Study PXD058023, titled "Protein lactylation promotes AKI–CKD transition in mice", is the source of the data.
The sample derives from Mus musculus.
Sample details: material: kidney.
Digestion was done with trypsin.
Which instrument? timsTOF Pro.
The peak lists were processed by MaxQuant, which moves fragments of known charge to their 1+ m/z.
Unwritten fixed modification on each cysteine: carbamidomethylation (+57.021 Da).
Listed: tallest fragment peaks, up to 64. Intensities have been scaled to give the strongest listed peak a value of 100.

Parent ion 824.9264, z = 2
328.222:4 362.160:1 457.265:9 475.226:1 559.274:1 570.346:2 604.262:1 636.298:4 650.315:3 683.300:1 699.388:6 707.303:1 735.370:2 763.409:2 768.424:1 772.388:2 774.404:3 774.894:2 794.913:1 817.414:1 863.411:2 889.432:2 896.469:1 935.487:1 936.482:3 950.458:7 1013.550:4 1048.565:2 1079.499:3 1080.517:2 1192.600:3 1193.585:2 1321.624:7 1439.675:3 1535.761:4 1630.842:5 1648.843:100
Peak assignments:
y5	636.298
y6	735.370
y8	950.458
y9	1079.499
y10	1192.600
y11	1321.624
y12	1535.761
b2	328.222
b3	457.265
b4	570.346
b5	699.388
b8	1013.550
b6-H2O	768.424
b7-H2O	896.469
p	1648.843
Best hit: LK(hib)ELESQVSCLEK, fairly high, 90%
Elemental formula: C70H121N17O26S
Bond coverage: 7 of 12
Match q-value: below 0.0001
Measured neutral mass: 1647.838 Da
Order not shown by the fragments: S6-Q7, S9-K13